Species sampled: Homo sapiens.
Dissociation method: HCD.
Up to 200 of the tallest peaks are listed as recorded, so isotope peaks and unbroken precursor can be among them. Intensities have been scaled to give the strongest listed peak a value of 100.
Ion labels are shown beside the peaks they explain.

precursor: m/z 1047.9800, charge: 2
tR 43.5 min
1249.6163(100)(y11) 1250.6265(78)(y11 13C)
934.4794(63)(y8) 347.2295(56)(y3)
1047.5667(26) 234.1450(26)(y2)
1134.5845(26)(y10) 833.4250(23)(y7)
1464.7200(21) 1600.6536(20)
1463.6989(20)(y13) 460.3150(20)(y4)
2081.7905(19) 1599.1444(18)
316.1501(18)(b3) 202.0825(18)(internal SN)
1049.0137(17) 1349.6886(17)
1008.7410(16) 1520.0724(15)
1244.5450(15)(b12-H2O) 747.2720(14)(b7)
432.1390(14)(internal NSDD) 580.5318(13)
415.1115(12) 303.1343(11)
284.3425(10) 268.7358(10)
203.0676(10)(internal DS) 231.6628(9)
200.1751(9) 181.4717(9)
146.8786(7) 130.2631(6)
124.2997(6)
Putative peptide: LDSNSDDVDSLTDEEILSK
Estimated probability: 99%
Modified residues: none; Formula: C85H139N21O40; Calculated monoisotopic mass: 2093.9488 Da; Precursor mass error: -1.6 ppm; Matched intensity: 65%; Backbone bonds with an ion: 10 of 18; From protein: Synaptotagmin-17 (SYT17, Q9BSW7); Taxon: Homo sapiens; Neutral mass: 2093.945 Da